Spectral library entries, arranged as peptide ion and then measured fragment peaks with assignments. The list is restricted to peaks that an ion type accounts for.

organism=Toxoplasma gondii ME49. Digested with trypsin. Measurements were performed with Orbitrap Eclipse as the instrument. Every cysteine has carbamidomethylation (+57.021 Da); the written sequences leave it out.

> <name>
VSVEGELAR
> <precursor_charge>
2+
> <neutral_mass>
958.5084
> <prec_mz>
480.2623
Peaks
Mz 84.044 | height 6 | annotation immonium E-H2O
Mz 86.096 | height 25 | annotation immonium L/I
Mz 102.055 | height 3 | annotation immonium E
Mz 159.112 | height 41 | annotation a2+
Mz 169.097 | height 4 | annotation b2-H2O+
Mz 175.118 | height 20 | annotation y1+
Mz 187.107 | height 32 | annotation b2+
Mz 201.123 | height 11 | annotation int. VE-CO
Mz 229.118 | height 9 | annotation int. VE
Mz 246.155 | height 6 | annotation y2+
Mz 268.165 | height 15 | annotation b3-H2O+
Mz 300.154 | height 3 | annotation int. GEL
Mz 316.113 | height 3 | annotation int. EGE
Mz 316.150 | height 3 | annotation int. SVE
Mz 359.239 | height 10 | annotation y3+
Mz 488.282 | height 6 | annotation y4+
Mz 545.304 | height 77 | annotation y5+
Mz 656.334 | height 11 | annotation y6-H2O+
Mz 674.347 | height 100 | annotation y6+
Mz 773.415 | height 68 | annotation y7+
Mz 842.434 | height 7 | annotation y8-H2O+
Mz 860.447 | height 81 | annotation y8+
Match confidence: firm

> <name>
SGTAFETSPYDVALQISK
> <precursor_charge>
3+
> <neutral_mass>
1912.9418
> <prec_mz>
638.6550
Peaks
Mz 120.080 | height 75 | annotation immonium F
Mz 129.102 | height 19 | annotation y1-H2O+
Mz 136.075 | height 36 | annotation immonium Y
Mz 147.113 | height 18 | annotation y1+
Mz 228.098 | height 30 | annotation b3-H2O+
Mz 234.145 | height 29 | annotation y2+
Mz 246.109 | height 14 | annotation b3+
Mz 286.141 | height 12 | annotation int. TSP
Mz 299.134 | height 18 | annotation b4-H2O+
Mz 313.188 | height 23 | annotation int. ALQ
Mz 317.145 | height 15 | annotation b4+
Mz 347.229 | height 23 | annotation y3+
Mz 376.151 | height 69 | annotation int. PYD
Mz 446.204 | height 14 | annotation b5-H2O+
Mz 458.260 | height 13 | annotation y4-NH3+
Mz 463.183 | height 15 | annotation int. SPYD
Mz 464.216 | height 12 | annotation b5+
Mz 475.287 | height 27 | annotation y4+
Mz 567.317 | height 19 | annotation y10++
Mz 567.816 | height 21 | annotation y10++ iso1
Mz 575.249 | height 18 | annotation b6-H2O+
Mz 588.372 | height 59 | annotation y5+
Mz 659.409 | height 100 | annotation y6+
Mz 694.306 | height 13 | annotation b7+
Mz 758.478 | height 50 | annotation y7+
Mz 763.331 | height 32 | annotation b8-H2O+
Mz 873.504 | height 73 | annotation y8+
Mz 885.454 | height 50 | annotation y16++
Mz 1036.564 | height 29 | annotation y9+
Mz 1133.624 | height 24 | annotation y10+
Mz 1156.485 | height 19 | annotation b11+
Match confidence: firm